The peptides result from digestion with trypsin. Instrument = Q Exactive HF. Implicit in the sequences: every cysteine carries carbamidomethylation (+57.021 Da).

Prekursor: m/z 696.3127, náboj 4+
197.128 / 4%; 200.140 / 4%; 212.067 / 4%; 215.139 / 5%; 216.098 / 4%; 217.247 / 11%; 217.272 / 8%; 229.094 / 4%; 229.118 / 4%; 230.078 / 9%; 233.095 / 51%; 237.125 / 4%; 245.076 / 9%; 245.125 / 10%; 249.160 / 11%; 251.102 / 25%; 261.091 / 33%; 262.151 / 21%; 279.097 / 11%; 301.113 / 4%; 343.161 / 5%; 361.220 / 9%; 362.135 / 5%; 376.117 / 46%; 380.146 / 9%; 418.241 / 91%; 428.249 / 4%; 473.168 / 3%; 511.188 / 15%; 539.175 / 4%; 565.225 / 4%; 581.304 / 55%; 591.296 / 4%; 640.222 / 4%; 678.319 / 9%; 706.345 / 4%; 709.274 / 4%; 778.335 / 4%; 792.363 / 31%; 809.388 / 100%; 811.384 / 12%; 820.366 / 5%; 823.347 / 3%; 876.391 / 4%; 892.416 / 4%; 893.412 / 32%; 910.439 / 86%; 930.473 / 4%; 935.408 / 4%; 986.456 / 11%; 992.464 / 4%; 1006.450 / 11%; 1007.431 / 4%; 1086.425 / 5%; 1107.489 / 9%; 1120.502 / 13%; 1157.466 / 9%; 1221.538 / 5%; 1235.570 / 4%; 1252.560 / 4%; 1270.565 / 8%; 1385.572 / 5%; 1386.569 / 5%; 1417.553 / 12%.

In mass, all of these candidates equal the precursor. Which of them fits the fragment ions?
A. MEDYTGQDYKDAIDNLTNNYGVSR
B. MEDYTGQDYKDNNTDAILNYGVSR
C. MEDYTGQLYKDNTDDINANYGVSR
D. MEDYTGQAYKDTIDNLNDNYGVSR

A = MEDYTGQDYKDAIDNLTNNYGVSR.

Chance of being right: 0.99
Ion assignments:
- y2, 262.151
- y3, 361.220
- y4, 418.241
- y5, 581.304
- y7, 809.388
- y8, 910.439
- b2, 261.091
- b3, 376.117
- b4, 539.175
- b5, 640.222
- b12, 1417.553
- b12 2+, 709.274
- b14 2+, 823.347
- y2-NH3, 245.125
- y6-NH3, 678.319
- y7-NH3, 792.363
- y8-NH3, 893.412
- y11-NH3, 1235.570
- y22-H2O 2+, 1252.560
- a2, 233.095
- a4, 511.188
- int LT-H2O, 197.128
- int LT, 215.139
- int TN, 216.098
- int NN, 229.094
- int ID, 229.118
- int DN, 230.078
- int ED, 245.076
- int DY-CO, 251.102
- int DY, 279.097
- int GQD, 301.113
- int IDN, 343.161
- int DYT-H2O, 362.135
- int DYT, 380.146
- int KDAI, 428.249